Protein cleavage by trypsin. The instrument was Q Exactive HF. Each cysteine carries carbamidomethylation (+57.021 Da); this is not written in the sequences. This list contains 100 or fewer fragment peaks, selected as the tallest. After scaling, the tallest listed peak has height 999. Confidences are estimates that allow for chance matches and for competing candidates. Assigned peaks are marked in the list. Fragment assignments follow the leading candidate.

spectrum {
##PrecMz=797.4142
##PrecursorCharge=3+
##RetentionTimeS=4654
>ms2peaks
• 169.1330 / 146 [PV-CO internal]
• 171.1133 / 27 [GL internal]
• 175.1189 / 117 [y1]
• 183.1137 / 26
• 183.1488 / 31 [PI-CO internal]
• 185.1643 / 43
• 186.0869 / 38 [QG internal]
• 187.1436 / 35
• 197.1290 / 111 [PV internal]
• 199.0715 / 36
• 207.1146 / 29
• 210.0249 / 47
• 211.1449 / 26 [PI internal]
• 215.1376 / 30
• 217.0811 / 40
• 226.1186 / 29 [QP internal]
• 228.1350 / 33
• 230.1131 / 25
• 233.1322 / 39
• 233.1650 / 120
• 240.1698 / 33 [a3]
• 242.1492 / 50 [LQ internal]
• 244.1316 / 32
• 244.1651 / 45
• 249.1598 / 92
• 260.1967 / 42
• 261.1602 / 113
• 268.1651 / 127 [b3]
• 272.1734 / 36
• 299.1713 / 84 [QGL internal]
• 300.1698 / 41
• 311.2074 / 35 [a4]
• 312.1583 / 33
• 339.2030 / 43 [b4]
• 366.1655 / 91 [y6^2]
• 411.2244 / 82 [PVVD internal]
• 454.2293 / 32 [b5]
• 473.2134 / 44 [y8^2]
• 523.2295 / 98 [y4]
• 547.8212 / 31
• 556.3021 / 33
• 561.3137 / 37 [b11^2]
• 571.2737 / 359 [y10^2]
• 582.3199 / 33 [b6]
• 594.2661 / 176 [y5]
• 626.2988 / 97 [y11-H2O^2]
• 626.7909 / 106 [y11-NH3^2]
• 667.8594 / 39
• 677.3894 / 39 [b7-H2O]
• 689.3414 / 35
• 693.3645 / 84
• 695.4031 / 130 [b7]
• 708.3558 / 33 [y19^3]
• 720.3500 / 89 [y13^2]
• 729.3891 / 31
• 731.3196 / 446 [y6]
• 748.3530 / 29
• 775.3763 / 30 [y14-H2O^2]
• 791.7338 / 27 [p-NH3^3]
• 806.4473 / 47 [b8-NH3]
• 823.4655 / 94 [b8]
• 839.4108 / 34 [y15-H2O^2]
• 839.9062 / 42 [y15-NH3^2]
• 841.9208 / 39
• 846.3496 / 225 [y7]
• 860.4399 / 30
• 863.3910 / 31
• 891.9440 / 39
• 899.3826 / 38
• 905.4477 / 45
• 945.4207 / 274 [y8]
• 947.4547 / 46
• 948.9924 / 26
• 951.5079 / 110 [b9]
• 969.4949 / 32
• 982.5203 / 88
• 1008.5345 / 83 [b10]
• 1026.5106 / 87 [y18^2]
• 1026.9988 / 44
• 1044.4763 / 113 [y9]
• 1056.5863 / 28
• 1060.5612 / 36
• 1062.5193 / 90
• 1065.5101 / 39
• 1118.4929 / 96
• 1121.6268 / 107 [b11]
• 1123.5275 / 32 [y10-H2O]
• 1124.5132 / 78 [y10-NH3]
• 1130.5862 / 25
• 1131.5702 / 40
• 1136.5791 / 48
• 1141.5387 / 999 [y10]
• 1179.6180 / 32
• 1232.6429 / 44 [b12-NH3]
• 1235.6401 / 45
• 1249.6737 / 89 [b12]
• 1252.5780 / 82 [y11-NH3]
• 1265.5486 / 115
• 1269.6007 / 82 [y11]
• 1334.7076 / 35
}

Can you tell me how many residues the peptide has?
Number of residues: 22.

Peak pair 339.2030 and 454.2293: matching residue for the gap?
The observed gap, 115.0263, agrees with the residue mass of aspartate (D), 115.0269.

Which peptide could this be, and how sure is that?
GPIADKLQQGLQPVVDHATCSR
Certainty: 99%